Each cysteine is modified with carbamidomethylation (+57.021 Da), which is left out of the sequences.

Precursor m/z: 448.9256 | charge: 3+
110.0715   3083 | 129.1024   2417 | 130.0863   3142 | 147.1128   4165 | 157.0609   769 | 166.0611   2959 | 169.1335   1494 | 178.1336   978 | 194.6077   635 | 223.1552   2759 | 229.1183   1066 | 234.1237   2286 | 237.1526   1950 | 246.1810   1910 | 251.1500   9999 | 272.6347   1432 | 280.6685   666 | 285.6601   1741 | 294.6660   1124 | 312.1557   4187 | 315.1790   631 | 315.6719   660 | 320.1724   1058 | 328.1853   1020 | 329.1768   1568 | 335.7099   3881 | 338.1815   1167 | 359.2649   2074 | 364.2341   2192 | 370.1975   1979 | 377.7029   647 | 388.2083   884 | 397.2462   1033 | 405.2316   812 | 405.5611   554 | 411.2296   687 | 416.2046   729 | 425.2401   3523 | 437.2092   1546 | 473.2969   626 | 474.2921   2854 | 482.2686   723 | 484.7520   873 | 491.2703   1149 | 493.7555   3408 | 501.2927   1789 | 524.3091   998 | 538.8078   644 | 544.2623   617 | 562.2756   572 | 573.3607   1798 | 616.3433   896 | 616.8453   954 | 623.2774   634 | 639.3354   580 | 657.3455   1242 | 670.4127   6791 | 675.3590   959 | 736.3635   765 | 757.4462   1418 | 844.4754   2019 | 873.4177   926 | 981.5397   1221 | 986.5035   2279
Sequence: IHLHSSPVDLVK
Probability: 99%
Molecular formula: C61H101N17O17
Calculated monoisotopic mass: 1343.7561 Da
Precursor error: -0.9 ppm
Explained intensity: 77%
Bond coverage: 11 of 11
Source protein: Calpain-13 (CAPN13, Q6MZZ7)
Organism: Homo sapiens
Precursor neutral mass: 1343.755 Da
What each peak is:
H immonium	110.0715
y1-H2O+	129.1024
y1-NH3+	130.0863
y1+	147.1128
a2+	223.1552
int DL	229.1183
y2+	246.1810
b2+	251.1500
b5-H2O++	285.6601
b5++	294.6660
int PVD	312.1557
int VDL	328.1853
b6-H2O++	329.1768
y6++	335.7099
b6++	338.1815
y3+	359.2649
b3+	364.2341
b7-H2O++	377.7029
int HLH	388.2083
y11+++	411.2296
int PVDL	425.2401
a4+	473.2969
y4+	474.2921
y9-H2O++	482.2686
b9-H2O++	484.7520
y9++	491.2703
b9++	493.7555
b4+	501.2927
int PVDLV	524.3091
y10-H2O++	538.8078
y5+	573.3607
y11++	616.3433
y11++ iso1	616.8453
b6-H2O+	657.3455
y6+	670.4127
b6+	675.3590
y7+	757.4462
y8+	844.4754
y9+	981.5397
b9+	986.5035

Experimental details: The origin of the sample is Homo sapiens. Acquired with HCD fragmentation.